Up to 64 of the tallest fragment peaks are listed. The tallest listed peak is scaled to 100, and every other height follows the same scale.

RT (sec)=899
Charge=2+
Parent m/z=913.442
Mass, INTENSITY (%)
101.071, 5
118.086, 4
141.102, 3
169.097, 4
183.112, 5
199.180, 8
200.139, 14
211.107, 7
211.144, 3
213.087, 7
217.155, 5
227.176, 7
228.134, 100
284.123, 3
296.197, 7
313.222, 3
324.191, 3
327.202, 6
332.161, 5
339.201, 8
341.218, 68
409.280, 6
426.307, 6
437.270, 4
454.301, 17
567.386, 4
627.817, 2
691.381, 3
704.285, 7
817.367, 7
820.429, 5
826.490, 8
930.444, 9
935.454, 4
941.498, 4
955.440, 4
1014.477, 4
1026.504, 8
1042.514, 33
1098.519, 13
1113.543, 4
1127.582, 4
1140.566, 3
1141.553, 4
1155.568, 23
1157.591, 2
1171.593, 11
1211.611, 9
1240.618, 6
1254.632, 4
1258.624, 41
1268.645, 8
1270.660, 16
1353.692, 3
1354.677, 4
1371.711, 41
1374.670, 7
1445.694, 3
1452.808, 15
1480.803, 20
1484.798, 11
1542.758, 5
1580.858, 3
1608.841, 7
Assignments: y5 691.381, y6 +E 820.429, y7 +D 935.454, y8 +Y 1098.519, y9 +I 1211.611, y10 +Y 1374.670, y11 +A 1445.694, y12 +P 1542.758, b2 +AP 169.097, b3 +D 284.123, a2 141.102, imm Q 101.071
Best match: APDPAYIYDEFLQQR, probable
Modifications: none
Elemental formula: C84H120N20O26
Explained intensity: 9%
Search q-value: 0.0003
Precursor neutral mass: 1824.869 Da

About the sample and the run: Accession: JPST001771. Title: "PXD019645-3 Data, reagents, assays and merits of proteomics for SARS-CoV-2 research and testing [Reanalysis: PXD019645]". Sample details: material: cells. Cleaved with trypsin. Acquisition was done on Orbitrap Fusion Lumos.